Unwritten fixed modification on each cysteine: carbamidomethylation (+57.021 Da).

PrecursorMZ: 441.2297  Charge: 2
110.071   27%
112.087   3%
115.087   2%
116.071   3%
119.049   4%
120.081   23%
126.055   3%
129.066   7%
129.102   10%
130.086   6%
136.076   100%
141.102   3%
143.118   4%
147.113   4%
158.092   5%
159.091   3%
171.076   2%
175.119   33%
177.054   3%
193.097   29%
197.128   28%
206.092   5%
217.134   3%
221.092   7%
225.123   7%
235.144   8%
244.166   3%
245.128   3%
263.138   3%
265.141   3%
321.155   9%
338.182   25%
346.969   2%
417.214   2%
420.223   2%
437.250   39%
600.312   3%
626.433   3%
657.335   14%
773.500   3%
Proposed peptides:
1) (pyro)-QIGYVYR - 99%
Molecular formula: C42H60N10O11; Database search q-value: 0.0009; Order not shown by the fragments: Q1-I2
Interpreted peaks:
- y1, 175.119
- y2, 338.182
- y3, 437.250
- y4, 600.312
- y5, 657.335
- b2, 225.123
- y1-NH3, 158.092
- y2-NH3, 321.155
- y3-NH3, 420.223
- a2, 197.128
- int. GY-CO, 193.097
- int. GY, 221.092
- int. YV-CO, 235.144
- int. YV, 263.138
- Imm-R-NH3, 112.087
- Imm-Y, 136.076

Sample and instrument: Derived from Rattus norvegicus. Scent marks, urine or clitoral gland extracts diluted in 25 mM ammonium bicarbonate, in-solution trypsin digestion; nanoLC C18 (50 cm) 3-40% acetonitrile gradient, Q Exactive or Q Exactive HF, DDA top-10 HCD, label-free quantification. Sample conditions: method: nanoLC-MS/MS, data-dependent acquisition, label-free. The digestion used trypsin.